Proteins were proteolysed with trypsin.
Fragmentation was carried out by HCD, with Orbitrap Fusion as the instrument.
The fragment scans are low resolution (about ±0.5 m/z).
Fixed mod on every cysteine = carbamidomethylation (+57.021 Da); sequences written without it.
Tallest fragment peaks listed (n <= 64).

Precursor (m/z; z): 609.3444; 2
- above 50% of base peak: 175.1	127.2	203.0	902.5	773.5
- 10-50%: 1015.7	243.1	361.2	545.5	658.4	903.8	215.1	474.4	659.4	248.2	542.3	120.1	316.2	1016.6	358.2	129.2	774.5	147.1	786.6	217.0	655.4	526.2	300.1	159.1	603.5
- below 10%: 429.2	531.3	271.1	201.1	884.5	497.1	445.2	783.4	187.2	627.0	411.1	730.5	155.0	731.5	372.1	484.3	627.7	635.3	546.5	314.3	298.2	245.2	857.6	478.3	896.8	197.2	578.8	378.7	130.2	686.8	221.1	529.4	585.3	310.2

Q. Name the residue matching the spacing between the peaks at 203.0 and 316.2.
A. The peaks are 113.2 apart, matching leucine or isoleucine (L/I) with residue mass 113.1.

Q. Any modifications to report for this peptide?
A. No.

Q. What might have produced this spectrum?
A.
1. AMLEDIAILTK: confident, 99%

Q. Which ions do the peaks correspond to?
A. y(1)-H2O = 129.2, y(1) = 147.1, a(2) = 175.1, b(2) = 203.0, y(2) = 248.2, b(3)-H2O = 298.2, b(3) = 316.2, y(3) = 361.2, b(4) = 445.2, y(4) = 474.4, b(5)-H2O = 542.3, y(5) = 545.5, y(5) M+1 = 546.5, b(6)-H2O = 655.4, y(6) = 658.4, y(7) = 773.5, y(7) M+1 = 774.5, b(8) = 857.6, y(8)-H2O = 884.5, y(8) = 902.5, y(9) = 1015.7, y(9) M+1 = 1016.6

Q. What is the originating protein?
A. Chaperonin GroEL (groEL, A0A1S1NYT7), residues 287 to 297 (not unique: other genes encoding it, 2).

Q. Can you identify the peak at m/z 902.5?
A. The ion at m/z 902.5 is y(8), corresponding to the last 8 residues (EDIAILTK), charge 1+.

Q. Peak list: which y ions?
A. y1, y2, y3, y4, y5, y6, y7, y8 and y9.

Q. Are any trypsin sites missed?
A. Zero missed sites.